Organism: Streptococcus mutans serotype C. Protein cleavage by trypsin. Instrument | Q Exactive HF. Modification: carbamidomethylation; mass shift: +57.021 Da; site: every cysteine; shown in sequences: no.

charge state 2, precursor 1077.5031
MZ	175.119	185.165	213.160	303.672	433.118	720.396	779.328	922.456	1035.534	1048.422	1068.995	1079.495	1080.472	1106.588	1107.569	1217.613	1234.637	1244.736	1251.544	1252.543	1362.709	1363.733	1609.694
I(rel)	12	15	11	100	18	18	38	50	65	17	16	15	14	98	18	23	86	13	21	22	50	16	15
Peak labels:
| m/z | ion |
|---|---|
| 175.119 | y1 +R |
| 720.396 | y6 |
| 922.456 | y8 +SD |
| 1035.534 | y9 +L |
| 1106.588 | y10 +A |
| 1234.637 | y11 +Q |
| 1048.422 | b9 |
| 1217.613 | y11-NH3 |
| 1068.995 | precursor-NH3++ |
| 433.118 | int SDDD |
Call: DMSDDDLKQALSDEVVFAR, probability 0.90
Modified residues: none; Chemical formula: C90H144N24O35S; Precursor mass error: -1.4 ppm; Matched intensity: 54%; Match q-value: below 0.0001; Measured neutral mass: 2152.992 Da